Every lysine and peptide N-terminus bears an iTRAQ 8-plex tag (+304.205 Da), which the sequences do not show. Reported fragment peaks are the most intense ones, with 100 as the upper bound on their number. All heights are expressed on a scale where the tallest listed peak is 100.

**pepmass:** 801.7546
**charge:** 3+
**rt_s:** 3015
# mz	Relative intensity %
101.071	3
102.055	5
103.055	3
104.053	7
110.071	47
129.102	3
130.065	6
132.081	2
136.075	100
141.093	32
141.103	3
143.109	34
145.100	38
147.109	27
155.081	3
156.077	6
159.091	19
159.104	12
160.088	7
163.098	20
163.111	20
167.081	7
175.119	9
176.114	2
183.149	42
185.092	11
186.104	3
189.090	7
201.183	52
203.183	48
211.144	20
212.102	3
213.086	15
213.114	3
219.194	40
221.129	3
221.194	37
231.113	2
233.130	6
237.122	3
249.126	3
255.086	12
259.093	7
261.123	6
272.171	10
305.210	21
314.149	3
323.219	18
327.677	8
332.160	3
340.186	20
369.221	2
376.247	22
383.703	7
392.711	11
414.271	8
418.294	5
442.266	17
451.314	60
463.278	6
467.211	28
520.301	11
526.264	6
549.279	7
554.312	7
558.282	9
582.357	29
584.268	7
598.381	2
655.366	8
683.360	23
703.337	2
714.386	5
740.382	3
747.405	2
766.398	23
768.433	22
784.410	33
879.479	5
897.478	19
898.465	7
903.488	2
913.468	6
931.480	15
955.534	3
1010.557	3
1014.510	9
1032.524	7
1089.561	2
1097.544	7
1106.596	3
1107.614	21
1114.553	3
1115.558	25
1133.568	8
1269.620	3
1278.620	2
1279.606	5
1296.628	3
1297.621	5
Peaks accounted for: y(1) at 451.314, y(2) at 582.357, y(3) at 768.433, y(4) at 897.478, y(5) at 1010.557, y(6) at 1107.614, y(6)++ at 554.312, y(14)++ at 1014.510, b(1) at 376.247, b(2) at 463.278, b(3) at 520.301, b(4) at 683.360, b(5) at 784.410, b(6) at 931.480, b(7) at 1032.524, b(8) at 1133.568, b(9) at 1296.628, y(4)-H2O at 879.479, b(5)-H2O at 766.398, b(6)-H2O at 913.468, b(8)-H2O at 1115.558, b(9)-H2O at 1278.620, a(4) at 655.366, a(6) at 903.488, int(PIE) at 340.186, int(PIEW) at 526.264, imm(E) at 102.055, imm(M) at 104.053, imm(Y) at 136.075, imm(W) at 159.091, whole tag at 305.210
Likeliest peptide: ASGYTFTTYPIEWMK
Probability correct: 0.99
Lower-ranked matches: none found
Molecular formula: C99[13C]14H167N23[15N]2O30S | Calculated monoisotopic mass: 2402.2442 Da | Matched intensity: 41% | Backbone bonds with an ion: 14 of 14 | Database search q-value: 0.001

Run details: The study asks how obesity changes the protein cargo of circulating small extracellular vesicles (sEVs) and how this affects breast cancer. Plasma sEVs from C57BL/6 mice fed a high fat diet or a matched control diet (4 female and 4 male each) were profiled by iTRAQ 8-plex quantitative proteomics, with all groups pooled into one labelled mixture. Experimental condition: organism: Mus musculus; strain: C57BL/6; material: circulating small extracellular vesicles from blood; extract: ultracentrifugation-purified small extracellular vesicles, tryptic peptides; diet: control diet and high fat diet samples mixed (iTRAQ). Protease: trypsin. The instrument used was Q Exactive.